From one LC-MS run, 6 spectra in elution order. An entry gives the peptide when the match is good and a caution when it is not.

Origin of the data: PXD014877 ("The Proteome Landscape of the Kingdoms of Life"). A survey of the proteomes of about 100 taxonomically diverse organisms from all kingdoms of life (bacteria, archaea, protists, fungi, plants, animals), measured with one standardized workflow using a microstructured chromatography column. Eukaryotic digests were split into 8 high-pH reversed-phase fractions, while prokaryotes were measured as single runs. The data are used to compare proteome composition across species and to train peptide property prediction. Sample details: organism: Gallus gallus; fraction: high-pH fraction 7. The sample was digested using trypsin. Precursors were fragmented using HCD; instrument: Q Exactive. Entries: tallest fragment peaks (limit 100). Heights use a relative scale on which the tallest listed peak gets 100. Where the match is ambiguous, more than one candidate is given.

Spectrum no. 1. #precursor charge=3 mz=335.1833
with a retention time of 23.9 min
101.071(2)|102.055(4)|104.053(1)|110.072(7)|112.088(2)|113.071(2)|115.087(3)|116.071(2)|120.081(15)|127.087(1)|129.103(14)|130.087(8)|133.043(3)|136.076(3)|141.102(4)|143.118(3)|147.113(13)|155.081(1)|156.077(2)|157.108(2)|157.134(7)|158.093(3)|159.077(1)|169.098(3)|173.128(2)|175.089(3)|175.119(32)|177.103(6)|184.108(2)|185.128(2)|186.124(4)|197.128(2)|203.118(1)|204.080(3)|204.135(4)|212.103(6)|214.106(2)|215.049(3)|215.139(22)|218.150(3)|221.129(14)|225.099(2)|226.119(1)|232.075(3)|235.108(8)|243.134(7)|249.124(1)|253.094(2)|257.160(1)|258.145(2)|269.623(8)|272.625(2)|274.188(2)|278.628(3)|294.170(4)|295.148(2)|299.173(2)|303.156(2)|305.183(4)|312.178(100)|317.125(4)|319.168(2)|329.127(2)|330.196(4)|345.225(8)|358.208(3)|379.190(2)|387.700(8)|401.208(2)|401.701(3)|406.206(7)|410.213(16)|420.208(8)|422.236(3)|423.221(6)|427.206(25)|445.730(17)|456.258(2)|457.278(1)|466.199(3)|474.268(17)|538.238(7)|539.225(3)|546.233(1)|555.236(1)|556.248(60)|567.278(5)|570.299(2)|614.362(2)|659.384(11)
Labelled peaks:
* 175.119 = y1
* 474.268 = y4
* 445.730 = y7++
* 410.213 = y6++
* 659.384 = y5
* 345.225 = y3
* 157.134 = a2
* 102.055 = imm(E)
* 330.196 = y5++
* 158.093 = y1-NH3
* 133.043 = imm(C(cam))
* 401.701 = y6-NH3++
* 112.088 = imm(R-NH3)
* 274.188 = y2
* 401.208 = y6-H2O++
* 185.128 = b2
* 456.258 = y4-H2O
* 157.108 = y1-H2O
* 257.160 = y2-NH3
* 546.233 = int. AC[Carbamidomethyl]K[Carbamidomethyl]E
Best match: LAC[Carbamidomethyl]K[Carbamidomethyl]EAVR (favoured)

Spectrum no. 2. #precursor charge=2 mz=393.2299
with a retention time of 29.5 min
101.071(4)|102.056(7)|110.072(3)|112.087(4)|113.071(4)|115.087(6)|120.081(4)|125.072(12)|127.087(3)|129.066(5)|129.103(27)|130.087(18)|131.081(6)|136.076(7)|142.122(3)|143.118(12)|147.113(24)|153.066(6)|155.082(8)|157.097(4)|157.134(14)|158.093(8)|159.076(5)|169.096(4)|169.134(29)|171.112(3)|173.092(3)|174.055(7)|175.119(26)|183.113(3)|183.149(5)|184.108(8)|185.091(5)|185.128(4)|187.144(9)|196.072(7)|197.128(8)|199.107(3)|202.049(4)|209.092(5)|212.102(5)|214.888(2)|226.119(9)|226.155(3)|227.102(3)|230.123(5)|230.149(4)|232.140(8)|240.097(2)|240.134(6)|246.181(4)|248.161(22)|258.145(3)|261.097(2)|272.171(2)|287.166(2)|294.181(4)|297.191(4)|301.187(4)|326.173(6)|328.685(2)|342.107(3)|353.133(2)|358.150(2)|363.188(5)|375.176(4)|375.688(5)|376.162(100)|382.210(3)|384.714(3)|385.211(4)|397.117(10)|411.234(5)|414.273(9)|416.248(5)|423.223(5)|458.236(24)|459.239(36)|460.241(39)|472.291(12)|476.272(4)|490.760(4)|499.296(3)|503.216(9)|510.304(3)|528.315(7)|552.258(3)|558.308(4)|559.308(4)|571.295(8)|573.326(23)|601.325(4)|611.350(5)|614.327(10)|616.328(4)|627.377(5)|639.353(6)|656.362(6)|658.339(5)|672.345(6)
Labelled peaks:
* 129.103 = y1-H2O
* 147.113 = y1
* 130.087 = y1-NH3
* 414.273 = y4
* 528.315 = y5
* 639.353 = b7
* 131.081 = a2
* 240.134 = b3-H2O
* 627.377 = y6
* 159.076 = b2
* 611.350 = a7
* 230.149 = a3
* 246.181 = y2
* 258.145 = b3
* 384.714 = precursor-NH3++
Best match: GTVNPAVK (uncertain)

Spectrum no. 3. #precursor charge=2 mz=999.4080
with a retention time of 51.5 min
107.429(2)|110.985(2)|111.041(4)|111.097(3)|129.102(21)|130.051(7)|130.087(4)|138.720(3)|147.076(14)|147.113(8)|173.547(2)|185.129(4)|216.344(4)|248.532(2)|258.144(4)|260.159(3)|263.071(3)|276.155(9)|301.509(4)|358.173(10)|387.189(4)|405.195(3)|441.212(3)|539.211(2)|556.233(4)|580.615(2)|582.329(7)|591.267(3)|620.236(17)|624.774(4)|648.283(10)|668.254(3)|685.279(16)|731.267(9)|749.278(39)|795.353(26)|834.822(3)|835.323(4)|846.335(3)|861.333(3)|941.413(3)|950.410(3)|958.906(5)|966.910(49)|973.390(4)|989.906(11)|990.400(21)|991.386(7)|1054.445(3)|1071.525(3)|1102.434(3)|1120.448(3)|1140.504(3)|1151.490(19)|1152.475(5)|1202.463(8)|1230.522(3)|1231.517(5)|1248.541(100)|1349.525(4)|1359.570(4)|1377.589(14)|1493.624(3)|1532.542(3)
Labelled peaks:
* 1248.541 = y12
* 966.910 = precursor-CH4SO++
* 749.278 = b6
* 795.353 = y7
* 129.102 = y1-H2O
* 990.400 = precursor-NH3++
* 1151.490 = y11
* 620.236 = b5
* 685.279 = b6-CH4SO
* 1377.589 = y13
* 989.906 = precursor-H2O++
* 358.173 = b3
* 648.283 = y6
* 276.155 = y2
* 731.267 = b6-H2O
* 1202.463 = b11
* 147.113 = y1
* 1231.517 = y12-NH3
* 1359.570 = y13-H2O
* 258.144 = y2-H2O
* 624.774 = y12++
* 387.189 = y3-H2O
* 1349.525 = b12
* 130.087 = y1-NH3
* 556.233 = b5-CH4SO
* 846.335 = b7
* 441.212 = b4-CH4SO
* 1230.522 = y12-H2O
* 405.195 = y3
* 1054.445 = y10
* 263.071 = int. DM[Oxidation]
* 861.333 = b16++
* 591.267 = y5
Best match: KNDM[Oxidation]DEPPSGDFGGEEEK at M+1 (secure)
Formula: C81H121N21O36S; Monoisotopic mass: 1995.8004 Da; Protein: Chromodomain-helicase-DNA-binding protein 4 (CHD4, A0A8V0ZGB8); Protein positions: 571-588; Taxon: Gallus gallus

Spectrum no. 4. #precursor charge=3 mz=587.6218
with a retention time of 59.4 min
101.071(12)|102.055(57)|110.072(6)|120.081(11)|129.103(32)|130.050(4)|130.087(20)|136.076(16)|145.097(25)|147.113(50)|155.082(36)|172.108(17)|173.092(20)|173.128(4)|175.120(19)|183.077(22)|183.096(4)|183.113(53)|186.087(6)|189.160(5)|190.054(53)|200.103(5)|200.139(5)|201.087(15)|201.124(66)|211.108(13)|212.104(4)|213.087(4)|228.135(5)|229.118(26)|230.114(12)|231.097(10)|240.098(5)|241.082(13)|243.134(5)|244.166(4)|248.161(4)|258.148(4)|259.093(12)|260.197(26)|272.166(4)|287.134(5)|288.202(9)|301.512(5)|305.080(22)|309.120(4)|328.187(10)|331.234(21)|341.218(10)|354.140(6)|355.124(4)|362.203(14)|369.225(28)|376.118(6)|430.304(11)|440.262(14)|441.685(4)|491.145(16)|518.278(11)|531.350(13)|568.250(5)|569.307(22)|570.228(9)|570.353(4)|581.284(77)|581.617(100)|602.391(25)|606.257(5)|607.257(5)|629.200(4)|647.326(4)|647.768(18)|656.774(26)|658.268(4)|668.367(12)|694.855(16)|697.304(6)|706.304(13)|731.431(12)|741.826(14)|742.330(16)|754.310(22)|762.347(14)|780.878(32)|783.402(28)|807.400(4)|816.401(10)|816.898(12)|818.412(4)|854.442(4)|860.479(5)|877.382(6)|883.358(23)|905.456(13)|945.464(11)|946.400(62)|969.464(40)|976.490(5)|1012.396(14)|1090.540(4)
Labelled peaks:
* 581.617 = precursor-NH3+++
* 581.284 = precursor-H2O+++
* 102.055 = imm(E)
* 147.113 = y1
* 780.878 = y15++
* 129.103 = y1-H2O
* 260.197 = y2
* 656.774 = b13-H2O++
* 602.391 = y6
* 883.358 = b9-NH3
* 754.310 = b8-NH3
* 183.077 = b2-NH3
* 331.234 = y3
* 130.087 = y1-NH3
* 172.108 = a2
* 742.330 = b15-H2O++ 13C
* 694.855 = y13++
* 1012.396 = b10-NH3
* 741.826 = b15-H2O++
* 706.304 = b14-H2O++
* 531.350 = y5
* 731.431 = y7
* 101.071 = a1
* 816.898 = y16++ 13C
* 430.304 = y4
* 816.401 = y16++
* 354.140 = b4-H2O
* 568.250 = b6-NH3
* 860.479 = y8
* 200.103 = b2
* 606.257 = b12-H2O++
* 240.098 = b3-NH3
* 807.400 = y16-H2O++
* 355.124 = b4-NH3
* 441.685 = b9-H2O++
Best match: QAGN[Deamidated]GRGEEEEATVALK at M+1 (probable)
Formula: C71H118N22O30; Monoisotopic mass: 1758.8384 Da; Protein: Zinc finger CCHC-type containing 9 (ZCCHC9, A0A8V0XZQ3); Protein positions: 57-73; Taxon: Gallus gallus

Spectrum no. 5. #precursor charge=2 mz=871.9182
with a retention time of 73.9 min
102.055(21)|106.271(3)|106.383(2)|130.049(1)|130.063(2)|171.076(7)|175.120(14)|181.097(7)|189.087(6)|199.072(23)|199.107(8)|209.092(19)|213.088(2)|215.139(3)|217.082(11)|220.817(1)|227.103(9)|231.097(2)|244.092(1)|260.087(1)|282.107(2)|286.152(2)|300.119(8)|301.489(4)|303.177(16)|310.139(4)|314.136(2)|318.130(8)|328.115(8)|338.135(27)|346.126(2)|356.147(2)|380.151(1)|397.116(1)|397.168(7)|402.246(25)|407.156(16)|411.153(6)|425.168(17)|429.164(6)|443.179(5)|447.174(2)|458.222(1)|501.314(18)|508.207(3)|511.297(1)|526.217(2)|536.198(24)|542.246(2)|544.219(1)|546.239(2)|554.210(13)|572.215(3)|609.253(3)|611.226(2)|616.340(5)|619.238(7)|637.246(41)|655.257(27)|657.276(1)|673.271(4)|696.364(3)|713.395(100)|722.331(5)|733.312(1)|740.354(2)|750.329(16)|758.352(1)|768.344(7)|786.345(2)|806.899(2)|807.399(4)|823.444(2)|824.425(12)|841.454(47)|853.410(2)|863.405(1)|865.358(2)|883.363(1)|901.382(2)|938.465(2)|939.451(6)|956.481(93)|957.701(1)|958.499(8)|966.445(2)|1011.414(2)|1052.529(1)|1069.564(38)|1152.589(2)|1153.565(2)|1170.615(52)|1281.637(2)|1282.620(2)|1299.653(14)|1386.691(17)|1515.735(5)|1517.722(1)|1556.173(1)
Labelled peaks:
* 713.395 = y6
* 956.481 = y8
* 1170.615 = y10
* 841.454 = y7
* 1069.564 = y9
* 338.135 = b3-H2O
* 655.257 = b6-H2O
* 402.246 = y3
* 199.072 = int. ES-H2O
* 102.055 = a1
* 209.092 = b2-H2O
* 501.314 = y4
* 1386.691 = y12
* 425.168 = b4-H2O
* 303.177 = y2
* 1299.653 = y11
* 175.120 = y1
* 554.210 = b5-H2O
* 824.425 = y7-NH3
* 217.082 = int. ES
* 227.103 = b2
* 318.130 = int. SET
* 300.119 = int. SET-H2O
* 328.115 = int. ESE-H2O
* 199.107 = a2
* 768.344 = b7-H2O
* 189.087 = int. ES-CO
* 939.451 = y8-NH3
* 1515.735 = y13
* 443.179 = b4
* 616.340 = y5
* 807.399 = y14++ 13C
* 673.271 = b6
* 572.215 = b5
* 215.139 = int. TI
* 696.364 = y6-NH3
* 447.174 = int. ESET
* 806.899 = y14++
* 314.136 = int. PES
* 786.345 = b7
* 1281.637 = y11-H2O
* 823.444 = y7-H2O
* 231.097 = int. ET
* 1152.589 = y10-H2O
* 346.126 = int. ESE
* 356.147 = b3
* 1282.620 = y11-NH3
* 286.152 = y2-NH3
* 213.088 = int. PD
* 938.465 = y8-H2O
* 901.382 = b8
* 883.363 = b8-H2O
* 1052.529 = y9-NH3
* 244.092 = int. DQ
* 458.222 = int. TIDQ
Best match: EPESETIDQPDVVQR at M+1 (secure)
Formula: C72H116N20O30; Monoisotopic mass: 1740.8166 Da; Protein: ARFGEF family member 3 (ARFGEF3, A0A8V0XLZ8); Protein positions: 592-606; Taxon: Gallus gallus

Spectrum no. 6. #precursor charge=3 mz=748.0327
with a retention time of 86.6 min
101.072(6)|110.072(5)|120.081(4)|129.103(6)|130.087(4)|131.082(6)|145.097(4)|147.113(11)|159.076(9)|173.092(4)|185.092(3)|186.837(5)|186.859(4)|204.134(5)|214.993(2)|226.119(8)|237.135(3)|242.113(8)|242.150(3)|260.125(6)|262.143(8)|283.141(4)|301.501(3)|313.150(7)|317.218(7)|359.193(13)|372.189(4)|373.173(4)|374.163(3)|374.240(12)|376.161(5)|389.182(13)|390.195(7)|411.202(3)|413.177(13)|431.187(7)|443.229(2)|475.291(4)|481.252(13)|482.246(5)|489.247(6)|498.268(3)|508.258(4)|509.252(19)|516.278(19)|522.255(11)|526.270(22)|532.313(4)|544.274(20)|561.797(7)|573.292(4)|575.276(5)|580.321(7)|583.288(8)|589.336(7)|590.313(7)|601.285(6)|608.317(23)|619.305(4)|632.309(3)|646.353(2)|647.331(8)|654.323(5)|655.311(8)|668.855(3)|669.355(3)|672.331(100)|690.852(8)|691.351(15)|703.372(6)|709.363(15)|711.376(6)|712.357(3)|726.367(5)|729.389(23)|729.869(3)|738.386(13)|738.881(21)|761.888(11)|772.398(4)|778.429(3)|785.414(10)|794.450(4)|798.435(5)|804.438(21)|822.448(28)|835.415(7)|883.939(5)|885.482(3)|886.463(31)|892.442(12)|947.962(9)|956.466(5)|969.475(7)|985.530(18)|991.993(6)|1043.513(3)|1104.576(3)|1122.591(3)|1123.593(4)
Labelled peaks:
* 892.442 = y16++
* 147.113 = y1
* 761.888 = y14++
* 947.962 = y17-NH3++
* 159.076 = b2
* 242.113 = b3-H2O
* 313.150 = b4-H2O
* 835.415 = y15++
* 129.103 = y1-H2O
* 131.082 = a2
* 991.993 = y18++
* 260.125 = b3
* 101.072 = imm(Q)
* 883.939 = y16-NH3++
* 110.072 = imm(H)
* 726.367 = y13++
* 956.466 = y17++
* 772.398 = y7
* 130.087 = y1-NH3
* 120.081 = imm(F)
* 669.355 = y12++ 13C
* 885.482 = y8
* 668.855 = y12++
Best match: SATAQNFADLNSHLNSHTSVK (probable)
Formula: C94H148N30O34; Monoisotopic mass: 2241.0774 Da; Protein: Zinc finger protein 451 (ZNF451, A0A8V0X932); Protein positions: 789-809; Taxon: Gallus gallus